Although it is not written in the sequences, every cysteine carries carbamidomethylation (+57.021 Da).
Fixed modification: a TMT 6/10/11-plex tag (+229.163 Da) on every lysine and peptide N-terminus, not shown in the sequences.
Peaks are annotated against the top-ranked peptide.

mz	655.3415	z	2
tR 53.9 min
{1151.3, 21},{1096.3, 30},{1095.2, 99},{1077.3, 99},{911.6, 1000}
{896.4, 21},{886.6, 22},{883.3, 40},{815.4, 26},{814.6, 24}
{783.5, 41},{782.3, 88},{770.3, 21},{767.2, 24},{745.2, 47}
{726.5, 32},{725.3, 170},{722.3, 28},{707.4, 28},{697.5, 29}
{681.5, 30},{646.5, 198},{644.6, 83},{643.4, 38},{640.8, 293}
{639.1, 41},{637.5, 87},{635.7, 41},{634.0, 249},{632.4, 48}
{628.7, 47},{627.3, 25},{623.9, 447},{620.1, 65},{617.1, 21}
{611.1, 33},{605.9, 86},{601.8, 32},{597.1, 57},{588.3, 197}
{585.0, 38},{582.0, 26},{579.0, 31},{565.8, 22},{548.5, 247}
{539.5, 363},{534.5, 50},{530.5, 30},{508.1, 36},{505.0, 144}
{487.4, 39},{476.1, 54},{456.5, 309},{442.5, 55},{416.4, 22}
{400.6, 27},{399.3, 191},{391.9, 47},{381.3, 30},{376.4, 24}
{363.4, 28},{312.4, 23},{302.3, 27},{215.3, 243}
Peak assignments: y2 +PV at 215.3, y3 +S at 302.3, y4 +P at 399.3, y7 +HGE at 722.3, b1 +W at 416.4, b2 +A at 487.4, b3 +T at 588.3, b4 +H at 725.3, b5 +G at 782.3, b6 +E at 911.6, b6²⁺ at 456.5, b7²⁺ +P at 505.0, b8²⁺ +S at 548.5, y4-H2O at 381.3, b4-H2O at 707.4, b8-H2O²⁺ at 539.5, a4 at 697.5, precursor-H2O²⁺ at 646.5, b4+i at 726.5, b5+i at 783.5
Best candidate: WATHGEPSPV
How sure: secure, 99%
Runners-up: -
Molecular formula: C57[13C]4H89N14[15N]O17
Theoretical neutral mass: 1308.6665 Da
Bond coverage: 8 of 9
From protein: Glutamine--fructose-6-phosphate aminotransferase [isomerizing] 1 (GFPT1, Q06210)
Location: 96-105
Neutral mass: 1308.668 Da

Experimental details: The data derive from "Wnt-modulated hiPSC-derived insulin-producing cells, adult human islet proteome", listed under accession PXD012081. Species of origin: Homo sapiens. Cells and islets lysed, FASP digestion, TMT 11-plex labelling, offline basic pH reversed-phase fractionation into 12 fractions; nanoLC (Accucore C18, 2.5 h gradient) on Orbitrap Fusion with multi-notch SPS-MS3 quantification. Conditions of this sample: run type: fraction series; material: hiPSC-derived pancreatic endocrine cells and adult pancreatic islets (mixed in TMT pool); extract: basic pH reversed-phase peptide fraction. Proteins were subjected to digestion with trypsin. Spectra were acquired by CID fragmentation; the instrument was Orbitrap Fusion. Expect fragment mass errors of up to 0.5 m/z.